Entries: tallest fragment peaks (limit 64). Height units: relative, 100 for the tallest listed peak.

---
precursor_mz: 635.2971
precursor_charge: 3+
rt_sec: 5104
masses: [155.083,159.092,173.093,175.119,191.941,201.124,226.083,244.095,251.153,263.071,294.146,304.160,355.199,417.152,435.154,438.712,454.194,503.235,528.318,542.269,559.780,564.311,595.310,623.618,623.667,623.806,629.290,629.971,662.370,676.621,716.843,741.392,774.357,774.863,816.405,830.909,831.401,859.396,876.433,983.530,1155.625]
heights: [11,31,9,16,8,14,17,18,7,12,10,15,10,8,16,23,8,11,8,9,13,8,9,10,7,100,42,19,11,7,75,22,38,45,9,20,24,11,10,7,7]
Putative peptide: QDIDWGALEGETREER (99%)
PTMs: none | Elemental formula: C79H122N24O31 | Theoretical neutral mass: 1902.8708 Da | Intensity explained: 65% | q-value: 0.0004 | From protein: Plastin-2 (Lcp1, Q61233) | Location: 383-398 | Organism: Mus musculus | Stretches of unproven order: Q1-D2, G6-A7, G10-E14
Identified fragments: y1 175.12, y2 304.16, y7 876.43, y7²⁺ 438.71, y8²⁺ 503.24, y9²⁺ 559.78, y11²⁺ 623.81, y12²⁺ 716.84, y13²⁺ 774.36, y14²⁺ 830.91, b2 244.10, y7-NH3 859.40, b2-H2O 226.08, b4-H2O 454.19, p-H2O³⁺ 629.29, imm W 159.09, y13²⁺ M+1 774.86

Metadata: Species of origin: Mus musculus. Proteins were subjected to digestion with trypsin. Acquisition details: instrument Orbitrap Exploris 480, fragmentation HCD.